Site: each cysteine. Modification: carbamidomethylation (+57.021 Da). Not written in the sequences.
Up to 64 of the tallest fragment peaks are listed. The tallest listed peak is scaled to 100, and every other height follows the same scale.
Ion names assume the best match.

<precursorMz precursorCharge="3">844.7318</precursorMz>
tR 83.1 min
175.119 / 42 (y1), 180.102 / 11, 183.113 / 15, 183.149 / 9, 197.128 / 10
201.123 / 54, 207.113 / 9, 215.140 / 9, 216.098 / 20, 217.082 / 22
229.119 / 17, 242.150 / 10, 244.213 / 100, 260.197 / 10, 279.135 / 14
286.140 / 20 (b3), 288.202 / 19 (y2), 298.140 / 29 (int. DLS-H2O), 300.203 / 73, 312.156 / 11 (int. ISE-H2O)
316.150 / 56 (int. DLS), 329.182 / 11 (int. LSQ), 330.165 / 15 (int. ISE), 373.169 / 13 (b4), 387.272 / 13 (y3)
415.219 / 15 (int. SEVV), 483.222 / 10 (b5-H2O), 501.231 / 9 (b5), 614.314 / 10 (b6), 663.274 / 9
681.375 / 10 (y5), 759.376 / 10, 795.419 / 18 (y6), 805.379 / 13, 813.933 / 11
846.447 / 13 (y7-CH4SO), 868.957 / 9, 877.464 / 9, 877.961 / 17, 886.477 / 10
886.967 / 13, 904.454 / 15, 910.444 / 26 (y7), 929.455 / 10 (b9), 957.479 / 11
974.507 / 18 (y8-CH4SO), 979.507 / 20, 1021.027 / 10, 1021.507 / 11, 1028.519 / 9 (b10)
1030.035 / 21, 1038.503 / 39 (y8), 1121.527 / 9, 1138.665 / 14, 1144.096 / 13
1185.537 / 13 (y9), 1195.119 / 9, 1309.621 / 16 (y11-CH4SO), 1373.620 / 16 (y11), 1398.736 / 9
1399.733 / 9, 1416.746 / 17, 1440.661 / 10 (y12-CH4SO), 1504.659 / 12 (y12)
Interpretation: GDLSQISEVVMSTM(+15.99)QDNFM(+15.99)VIR, probability 99%
Chemical formula: C105H174N28O38S3 | Mass error: +1.2 ppm | Bonds covered: 15 of 21 | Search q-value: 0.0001 | From protein: Unconventional myosin IB (EHI_110810, C4LUC7) | Residues: 837-858 | Taxon: Entamoeba histolytica | Neutral mass: 2531.174 Da | Residues whose order the peaks leave open: G1-L3, S7-V9, S12-T13, F18-M19

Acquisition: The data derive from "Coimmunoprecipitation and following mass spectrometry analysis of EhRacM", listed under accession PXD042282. This sample is of Entamoeba histolytica HM-1:IMSS origin. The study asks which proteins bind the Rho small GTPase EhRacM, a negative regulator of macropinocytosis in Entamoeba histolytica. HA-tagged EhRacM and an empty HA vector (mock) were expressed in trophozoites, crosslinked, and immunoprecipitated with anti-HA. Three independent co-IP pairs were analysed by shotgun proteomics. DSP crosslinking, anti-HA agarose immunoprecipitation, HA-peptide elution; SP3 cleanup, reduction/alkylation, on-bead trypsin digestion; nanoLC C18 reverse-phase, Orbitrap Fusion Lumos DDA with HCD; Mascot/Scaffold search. Recorded for this sample: strain: HM-1:IMSS; material: trophozoites; genotype: empty vector (pEhEx-HA mock); treatment: DSP crosslinking; medium: BIS medium; extract: anti-HA co-immunoprecipitation eluate. Protein cleavage by trypsin. Acquired on Orbitrap Fusion Lumos.